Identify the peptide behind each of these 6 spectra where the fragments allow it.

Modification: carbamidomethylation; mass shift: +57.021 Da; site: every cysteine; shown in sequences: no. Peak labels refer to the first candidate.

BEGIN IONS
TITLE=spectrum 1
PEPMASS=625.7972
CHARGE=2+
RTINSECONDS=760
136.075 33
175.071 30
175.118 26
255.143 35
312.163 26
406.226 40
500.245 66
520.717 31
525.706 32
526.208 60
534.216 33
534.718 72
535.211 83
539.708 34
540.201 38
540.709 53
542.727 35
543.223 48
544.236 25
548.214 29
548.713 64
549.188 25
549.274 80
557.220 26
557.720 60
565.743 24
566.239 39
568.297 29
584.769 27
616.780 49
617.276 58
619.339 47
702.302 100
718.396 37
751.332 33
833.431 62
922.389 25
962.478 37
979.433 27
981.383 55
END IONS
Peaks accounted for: 406.226 (y4), 619.339 (y6 +NV), 718.396 (y7 +V), 833.431 (y8 +D), 962.478 (y9 +E), 175.071 (b2 +SS), 616.780 (parent-H2O 2+), 617.276 (parent-NH3 2+)
Assignment: SSNEDVNVSTAK
Reliability: 95%
Precursor error: +1.0 ppm

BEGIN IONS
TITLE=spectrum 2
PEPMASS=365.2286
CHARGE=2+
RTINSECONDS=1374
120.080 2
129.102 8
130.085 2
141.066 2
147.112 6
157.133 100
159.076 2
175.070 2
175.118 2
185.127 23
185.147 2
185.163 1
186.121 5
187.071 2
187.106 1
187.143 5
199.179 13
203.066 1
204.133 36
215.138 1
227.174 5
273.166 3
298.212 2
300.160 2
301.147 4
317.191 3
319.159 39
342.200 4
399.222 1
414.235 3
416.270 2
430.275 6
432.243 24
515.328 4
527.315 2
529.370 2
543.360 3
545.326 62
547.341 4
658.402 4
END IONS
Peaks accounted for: 147.112 (y1 +K), 204.133 (y2 +G), 319.159 (y3 +D), 432.243 (y4 +I), 545.326 (y5 +I), 273.166 (y5 2+), 185.127 (b2 +AI), 298.212 (b3 +I), 129.102 (y1-H2O), 130.085 (y1-NH3), 186.121 (y2-H2O), 187.106 (y2-NH3), 301.147 (y3-H2O), 414.235 (y4-H2O), 527.315 (y5-H2O), 157.133 (a2), 199.179 (int(II-CO)), 227.174 (int(II)), 342.200 (int(IID)), 399.222 (int(IIDG))
Assignment: AIIIDGK
Reliability: 95%
Precursor error: -0.8 ppm

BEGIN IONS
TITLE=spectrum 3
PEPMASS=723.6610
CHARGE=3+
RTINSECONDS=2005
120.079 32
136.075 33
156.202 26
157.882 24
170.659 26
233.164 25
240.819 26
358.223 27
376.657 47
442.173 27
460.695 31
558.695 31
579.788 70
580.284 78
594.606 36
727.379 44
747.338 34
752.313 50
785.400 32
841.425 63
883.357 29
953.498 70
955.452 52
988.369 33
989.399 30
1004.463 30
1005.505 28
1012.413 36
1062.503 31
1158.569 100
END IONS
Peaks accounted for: 727.379 (y7), 841.425 (y9 +GG), 1158.569 (y12 +PGY), 579.788 (y12 2+), 752.313 (b9), 376.657 (b9 2+), 883.357 (b10 +M), 442.173 (b10 2+), 120.079 (imm F), 136.075 (imm Y), 580.284 (y12 2+ isotope)
Assignment: GHGGPGM[+15.9949]AAMQPGYGGPPGGRPF
Reliability: 60%

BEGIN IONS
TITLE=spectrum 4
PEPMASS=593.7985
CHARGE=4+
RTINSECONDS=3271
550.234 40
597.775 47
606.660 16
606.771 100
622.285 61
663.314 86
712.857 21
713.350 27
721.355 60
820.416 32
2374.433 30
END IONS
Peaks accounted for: 622.285 (y5), 721.355 (y6 +V), 820.416 (y7 +V), 550.234 (b9 2+), 606.771 (b10 2+ +L), 663.314 (b11 2+ +L), 712.857 (b12 2+ +V), 597.775 (b10-H2O 2+)
Assignment: MMHTRPEESLLVQVVSQMEK
Reliability: 90%
Precursor error: -2.1 ppm

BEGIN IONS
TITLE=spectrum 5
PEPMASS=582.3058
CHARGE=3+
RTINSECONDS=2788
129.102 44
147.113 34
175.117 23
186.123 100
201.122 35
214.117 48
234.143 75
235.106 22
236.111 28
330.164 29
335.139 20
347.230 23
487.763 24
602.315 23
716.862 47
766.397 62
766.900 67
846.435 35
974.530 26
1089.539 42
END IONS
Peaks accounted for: 175.117 (y1 +R), 846.435 (y7), 974.530 (y8 +K), 487.763 (y8 2+), 1089.539 (y9 +D), 716.862 (y12 2+ +TEI), 766.397 (y13 2+ +V), 214.117 (b2 +NV), 186.123 (a2), 201.122 (int(VT)), 330.164 (int(VTE)), 766.900 (y13 2+ isotope)
Assignment: NVVTEIDKNLDEISR
Reliability: 90%
Precursor error: -2.7 ppm

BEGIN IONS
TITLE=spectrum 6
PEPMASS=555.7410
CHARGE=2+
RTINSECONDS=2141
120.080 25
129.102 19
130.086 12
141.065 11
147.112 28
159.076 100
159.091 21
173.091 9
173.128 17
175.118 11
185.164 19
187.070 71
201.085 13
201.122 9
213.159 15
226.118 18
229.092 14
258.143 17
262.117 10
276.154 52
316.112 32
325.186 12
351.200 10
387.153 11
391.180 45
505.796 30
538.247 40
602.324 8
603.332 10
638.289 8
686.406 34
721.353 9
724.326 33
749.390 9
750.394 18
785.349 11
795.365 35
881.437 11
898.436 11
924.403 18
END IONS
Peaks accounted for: none made
Assignment: no peptide assigned

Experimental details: The sample is from Caenorhabditis elegans. Sample conditions: material: embryos; treatment: heat stress (26 °C); extract: GFP-Trap immunoprecipitation. Proteolysis was carried out with trypsin. Acquisition details: instrument Orbitrap Exploris 480, fragmentation HCD.